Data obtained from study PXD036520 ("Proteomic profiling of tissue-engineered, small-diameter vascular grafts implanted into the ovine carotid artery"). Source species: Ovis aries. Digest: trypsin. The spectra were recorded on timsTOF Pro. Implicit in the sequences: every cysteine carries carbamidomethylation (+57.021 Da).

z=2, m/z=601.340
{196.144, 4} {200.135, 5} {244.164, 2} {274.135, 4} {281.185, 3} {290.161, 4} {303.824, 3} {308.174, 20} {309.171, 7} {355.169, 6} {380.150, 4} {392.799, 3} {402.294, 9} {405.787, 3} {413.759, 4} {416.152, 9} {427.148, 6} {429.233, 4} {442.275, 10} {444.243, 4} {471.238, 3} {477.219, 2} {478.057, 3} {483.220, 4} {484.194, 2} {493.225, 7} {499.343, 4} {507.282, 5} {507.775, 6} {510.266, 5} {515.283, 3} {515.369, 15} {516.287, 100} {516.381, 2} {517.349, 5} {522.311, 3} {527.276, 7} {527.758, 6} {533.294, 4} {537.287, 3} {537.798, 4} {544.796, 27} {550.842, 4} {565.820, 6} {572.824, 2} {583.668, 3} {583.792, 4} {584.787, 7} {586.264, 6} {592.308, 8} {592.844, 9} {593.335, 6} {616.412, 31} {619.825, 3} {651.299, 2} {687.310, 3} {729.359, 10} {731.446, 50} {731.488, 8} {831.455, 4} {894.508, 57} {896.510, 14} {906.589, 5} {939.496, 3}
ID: LGHYDTLVKR
Confidence: 99%
Elemental formula: C54H88N16O15; Calculated mass: 1200.6615 Da; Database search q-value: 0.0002; Organism: Ovis aries
Assigned peaks:
{196.144, 4} [?] {200.135, 5} [?] {244.164, 2} [?] {274.135, 4} [?] {281.185, 3} [?] {290.161, 4} [b3-H2O] {303.824, 3} [?] {308.174, 20} [b3] {309.171, 7} [?] {355.169, 6} [?] {380.150, 4} [int YDT] {392.799, 3} [?] {402.294, 9} [?] {405.787, 3} [?] {413.759, 4} [?] {416.152, 9} [?] {427.148, 6} [?] {429.233, 4} [int DTLV] {442.275, 10} [?] {444.243, 4} [?] {471.238, 3} [b4] {477.219, 2} [?] {478.057, 3} [?] {483.220, 4} [?] {484.194, 2} [?] {493.225, 7} [?] {499.343, 4} [?] {507.282, 5} [y8-H2O^2] {507.775, 6} [y8-NH3^2] {510.266, 5} [?] {515.283, 3} [?] {515.369, 15} [y4] {516.287, 100} [y8^2] {516.381, 2} [?] {517.349, 5} [?] {522.311, 3} [?] {527.276, 7} [?] {527.758, 6} [?] {533.294, 4} [?] {537.287, 3} [?] {537.798, 4} [?] {544.796, 27} [y9^2] {550.842, 4} [?] {565.820, 6} [?] {572.824, 2} [?] {583.668, 3} [?] {583.792, 4} [?] {584.787, 7} [?] {586.264, 6} [b5] {592.308, 8} [?] {592.844, 9} [?] {593.335, 6} [?] {616.412, 31} [y5] {619.825, 3} [?] {651.299, 2} [?] {687.310, 3} [b6] {729.359, 10} [?] {731.446, 50} [y6] {731.488, 8} [?] {831.455, 4} [?] {894.508, 57} [y7] {896.510, 14} [?] {906.589, 5} [?] {939.496, 3} [?]